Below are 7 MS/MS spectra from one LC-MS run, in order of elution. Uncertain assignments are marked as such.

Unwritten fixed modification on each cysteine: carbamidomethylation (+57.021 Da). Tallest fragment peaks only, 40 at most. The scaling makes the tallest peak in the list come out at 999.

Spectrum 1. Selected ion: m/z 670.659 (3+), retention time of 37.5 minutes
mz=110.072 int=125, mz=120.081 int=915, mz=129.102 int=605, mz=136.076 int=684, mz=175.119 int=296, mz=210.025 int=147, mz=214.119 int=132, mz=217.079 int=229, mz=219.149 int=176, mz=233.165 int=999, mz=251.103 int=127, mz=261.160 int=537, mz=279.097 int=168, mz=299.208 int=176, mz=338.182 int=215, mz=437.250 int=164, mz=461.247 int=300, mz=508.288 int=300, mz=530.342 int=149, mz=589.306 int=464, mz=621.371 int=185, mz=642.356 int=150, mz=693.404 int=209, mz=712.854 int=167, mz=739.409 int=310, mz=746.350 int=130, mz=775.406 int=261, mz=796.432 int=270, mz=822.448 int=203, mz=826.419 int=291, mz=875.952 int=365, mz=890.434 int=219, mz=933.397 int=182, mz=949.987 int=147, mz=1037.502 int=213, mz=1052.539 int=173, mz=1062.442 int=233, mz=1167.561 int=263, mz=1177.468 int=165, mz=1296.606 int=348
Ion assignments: 175.119 y1; 461.247 y4; 589.306 y5; 775.406 y7; 890.434 y8; 1037.502 y9; 826.419 b8-H2O; 120.081 imm F
Leading candidate: KNGVQAM(ox)VEFDSVQSAQR
Probability: 90%
Could also be: n/a
Cleavages seen: 6 of 17; Observed mass: 2008.955 Da; Order taken from the database: K1-E9, S12-V13, S15-Q17

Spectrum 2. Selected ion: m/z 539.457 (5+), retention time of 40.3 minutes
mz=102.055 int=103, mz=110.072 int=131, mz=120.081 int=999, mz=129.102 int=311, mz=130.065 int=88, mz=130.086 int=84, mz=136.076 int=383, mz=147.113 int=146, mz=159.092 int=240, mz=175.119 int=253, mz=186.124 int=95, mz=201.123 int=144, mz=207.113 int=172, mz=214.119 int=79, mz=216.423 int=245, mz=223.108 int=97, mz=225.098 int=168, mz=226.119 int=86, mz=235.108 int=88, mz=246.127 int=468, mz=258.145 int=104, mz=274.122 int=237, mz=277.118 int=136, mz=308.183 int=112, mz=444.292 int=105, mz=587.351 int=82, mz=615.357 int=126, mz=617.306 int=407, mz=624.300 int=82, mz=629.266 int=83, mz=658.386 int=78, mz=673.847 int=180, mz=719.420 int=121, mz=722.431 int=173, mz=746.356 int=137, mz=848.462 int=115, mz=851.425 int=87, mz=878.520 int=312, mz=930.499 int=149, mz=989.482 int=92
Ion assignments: 175.119 y1; 615.357 y5; 308.183 y5++; 225.098 b2; 629.266 b5; 102.055 imm E; 110.072 imm H; 120.081 imm F; 159.092 imm W
Leading candidate: SHFEQWGTLTDCVVM(ox)RDPNTKR
Probability: 60%
Could also be: n/a
Observed mass: 2692.249 Da

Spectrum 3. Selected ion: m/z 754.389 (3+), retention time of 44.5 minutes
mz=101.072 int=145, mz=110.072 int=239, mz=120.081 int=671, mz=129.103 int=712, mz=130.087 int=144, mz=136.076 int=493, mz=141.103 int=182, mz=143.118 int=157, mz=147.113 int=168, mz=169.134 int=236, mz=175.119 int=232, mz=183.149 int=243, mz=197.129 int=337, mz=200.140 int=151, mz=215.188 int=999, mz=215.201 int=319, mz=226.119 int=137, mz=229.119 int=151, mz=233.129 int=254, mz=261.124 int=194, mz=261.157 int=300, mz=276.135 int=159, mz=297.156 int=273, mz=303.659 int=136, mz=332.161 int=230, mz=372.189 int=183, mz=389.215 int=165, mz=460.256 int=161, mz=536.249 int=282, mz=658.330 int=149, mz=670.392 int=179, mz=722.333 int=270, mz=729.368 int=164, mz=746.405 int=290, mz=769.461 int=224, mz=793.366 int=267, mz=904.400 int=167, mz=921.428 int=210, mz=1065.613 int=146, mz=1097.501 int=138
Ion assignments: 147.113 y1; 261.157 y2; 389.215 y3; 536.249 y4; 722.333 y5; 793.366 y6; 921.428 y7; 197.129 b2; 769.461 b7; 1065.613 b10; 129.103 y1-H2O; 130.087 y1-NH3; 372.189 y3-NH3; 658.330 y5-CH4SO; 729.368 y6-CH4SO; 904.400 y7-NH3; 169.134 a2; 200.140 int. AK; 233.129 int. PY-CO; 261.124 int. PY; 276.135 int. QF; 297.156 int. PAQ; 332.161 int. PYA; 460.256 int. PYAK; 670.392 int. PYAKPI; 101.072 imm Q; 120.081 imm F; 136.076 imm Y
Leading candidate: VPYAKPIPAQFQQAWM(ox)QNK
Probability: 99%
Could also be: n/a
Cleavages seen: 10 of 18; Source protein: pre-mRNA 3' end processing protein WDR33 (WDR33, Q9C0J8); Observed mass: 2260.145 Da; Order taken from the database: V1-P2, Y3-I7, P8-Q10, F11-Q12

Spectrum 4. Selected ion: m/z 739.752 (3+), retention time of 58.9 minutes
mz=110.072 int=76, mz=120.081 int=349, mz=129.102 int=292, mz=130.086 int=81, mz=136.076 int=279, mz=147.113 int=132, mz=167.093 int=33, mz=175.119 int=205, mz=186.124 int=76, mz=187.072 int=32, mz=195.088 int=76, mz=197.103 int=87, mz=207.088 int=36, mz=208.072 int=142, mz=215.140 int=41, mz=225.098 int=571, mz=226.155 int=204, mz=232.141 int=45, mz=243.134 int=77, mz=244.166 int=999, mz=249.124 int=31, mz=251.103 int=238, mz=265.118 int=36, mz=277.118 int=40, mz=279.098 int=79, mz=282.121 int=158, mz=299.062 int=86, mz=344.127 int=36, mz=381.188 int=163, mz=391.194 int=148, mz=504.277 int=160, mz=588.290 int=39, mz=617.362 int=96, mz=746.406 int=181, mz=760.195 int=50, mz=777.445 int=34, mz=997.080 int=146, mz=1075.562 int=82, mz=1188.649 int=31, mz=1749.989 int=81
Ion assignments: 147.113 y1; 244.166 y2; 777.445 y7; 997.080 y19++; 225.098 b2; 282.121 b3; 381.188 b4; 129.102 y1-H2O; 130.086 y1-NH3; 226.155 y2-H2O; 207.088 b2-H2O; 197.103 a2; 167.093 int. HG-CO; 195.088 int. HG; 110.072 imm H; 136.076 imm Y
Leading candidate: SHGVLGLYRGLSSLLYGSIPK
Probability: 90%
Could also be: n/a
Cleavages seen: 6 of 20; Source protein: Tricarboxylate transport protein, mitochondrial (SLC25A1, P53007); Observed mass: 2216.234 Da; Order taken from the database: S1-H2, L5-L14, L15-I19

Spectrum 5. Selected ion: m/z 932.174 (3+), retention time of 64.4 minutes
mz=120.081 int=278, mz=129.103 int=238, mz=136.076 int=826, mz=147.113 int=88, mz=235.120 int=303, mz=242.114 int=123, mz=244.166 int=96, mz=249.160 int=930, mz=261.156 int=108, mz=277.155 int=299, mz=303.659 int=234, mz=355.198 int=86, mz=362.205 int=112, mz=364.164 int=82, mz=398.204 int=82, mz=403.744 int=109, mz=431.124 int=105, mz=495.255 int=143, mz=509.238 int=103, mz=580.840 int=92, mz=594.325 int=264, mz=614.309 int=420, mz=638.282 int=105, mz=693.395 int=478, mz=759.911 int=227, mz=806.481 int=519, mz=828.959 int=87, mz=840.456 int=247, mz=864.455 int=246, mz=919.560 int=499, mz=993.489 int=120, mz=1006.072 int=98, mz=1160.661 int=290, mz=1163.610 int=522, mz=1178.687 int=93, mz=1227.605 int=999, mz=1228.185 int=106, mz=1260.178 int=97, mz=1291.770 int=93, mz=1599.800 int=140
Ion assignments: 147.113 y1; 261.156 y2; 362.205 y3; 509.238 y4; 638.282 y5; 864.455 y7; 993.489 y8; 1227.605 y10; 614.309 y10++; 1599.800 y14; 277.155 b2; 129.103 y1-H2O; 1163.610 y10-CH4SO; 1178.687 b11-NH3; 249.160 a2; 235.120 int. PH; 364.164 int. PHE; 398.204 int. PATQ; 495.255 int. PPATQ; 594.325 int. PPATQV; 136.076 imm Y
Leading candidate: YLPPATQVVLISATLPHEILEM(ox)TNK
Probability: 90%
Could also be: n/a
Cleavages seen: 10 of 24; Source protein: Eukaryotic initiation factor 4A-III (EIF4A3, P38919); Observed mass: 2793.500 Da; Order taken from the database: Y1-L2, P3-I11, S12-L15, P16-H17

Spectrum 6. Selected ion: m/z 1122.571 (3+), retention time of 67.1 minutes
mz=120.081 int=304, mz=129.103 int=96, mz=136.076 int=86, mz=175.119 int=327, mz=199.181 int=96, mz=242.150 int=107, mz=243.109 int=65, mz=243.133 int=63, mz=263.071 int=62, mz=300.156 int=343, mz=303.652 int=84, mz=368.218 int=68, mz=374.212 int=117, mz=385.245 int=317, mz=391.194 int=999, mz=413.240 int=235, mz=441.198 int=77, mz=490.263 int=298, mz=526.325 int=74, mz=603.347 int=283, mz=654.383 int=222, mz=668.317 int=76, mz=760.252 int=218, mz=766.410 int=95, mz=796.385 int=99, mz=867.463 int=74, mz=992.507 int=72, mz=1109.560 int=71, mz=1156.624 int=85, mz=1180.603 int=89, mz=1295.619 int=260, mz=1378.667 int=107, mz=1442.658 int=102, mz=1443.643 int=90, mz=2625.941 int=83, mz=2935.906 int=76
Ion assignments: 175.119 y1; 391.194 y3; 490.263 y4; 603.347 y5; 766.410 y6; 867.463 y7; 1109.560 y9; 1180.603 y10; 1295.619 y11; 1442.658 y12; 243.133 b2; 300.156 b3; 413.240 b4; 526.325 b5; 654.383 b6; 1378.667 y12-CH4SO; 385.245 a4; 242.150 int. IQ; 243.109 int. NQ; 263.071 int. M(ox)D; 441.198 int. PDDL; 120.081 imm F; 136.076 imm Y
Leading candidate: LEGLIQPDDLINQLTFIM(ox)DANQTYLVSER
Probability: 99%
Could also be: n/a
Cleavages seen: 15 of 28; Source protein: FAS-associated factor 2 (FAF2, Q96CS3); Observed mass: 3364.691 Da; Order taken from the database: L1-E2, P7-I17, N21-Q22, S27-E28

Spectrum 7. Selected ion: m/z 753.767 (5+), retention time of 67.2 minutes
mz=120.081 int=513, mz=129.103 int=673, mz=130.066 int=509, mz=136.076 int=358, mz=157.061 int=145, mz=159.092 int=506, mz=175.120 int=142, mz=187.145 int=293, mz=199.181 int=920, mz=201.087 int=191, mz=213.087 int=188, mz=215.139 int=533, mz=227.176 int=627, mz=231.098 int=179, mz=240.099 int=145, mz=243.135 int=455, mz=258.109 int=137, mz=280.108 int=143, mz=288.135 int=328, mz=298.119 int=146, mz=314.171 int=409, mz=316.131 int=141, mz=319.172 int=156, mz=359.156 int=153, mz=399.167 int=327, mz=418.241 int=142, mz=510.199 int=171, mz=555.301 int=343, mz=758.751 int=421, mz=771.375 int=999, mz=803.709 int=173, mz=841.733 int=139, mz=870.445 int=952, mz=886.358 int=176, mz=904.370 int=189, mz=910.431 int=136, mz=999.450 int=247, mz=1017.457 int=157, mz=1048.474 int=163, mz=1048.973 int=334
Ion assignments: 175.120 y1; 319.172 y3; 418.241 y4; 555.301 y5; 771.375 y7; 870.445 y8; 1048.474 y17++; 803.709 y20+++; 316.131 b2; 904.370 b7; 1017.457 b8; 298.119 b2-H2O; 399.167 b3-H2O; 886.358 b7-H2O; 999.450 b8-H2O; 288.135 a2; 187.145 int. TL-CO; 199.181 int. LL-CO; 201.087 int. EA; 213.087 int. TE-H2O; 215.139 int. TL; 227.176 int. LL; 231.098 int. TE; 240.099 int. EQ-H2O; 243.135 int. LE; 258.109 int. EQ; 314.171 int. LEA; 359.156 int. TEQ; 136.076 imm Y; 159.092 imm W; 1048.973 y17++ 13C
Leading candidate: EWTEQETLLLLEALEM(ox)YKDDWNKVSEHVGSR
Probability: 90%
Could also be: n/a
Cleavages seen: 11 of 30; Observed mass: 3763.799 Da; Order taken from the database: E1-W2, T3-T7, E12-L14, E15-K23, S25-E26, G29-S30

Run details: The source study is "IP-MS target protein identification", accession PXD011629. Monoclonal antibodies were used to immunoprecipitate their target proteins from cell culture extracts, maize or zebrafish tissue lysates. The specific bands, identified by comparison with a negative antibody control on SDS-PAGE and Western blot, were excised and analysed by LC-MS/MS to identify the antigen. Peptides were produced with trypsin as the protease. Fragmentation was carried out by HCD.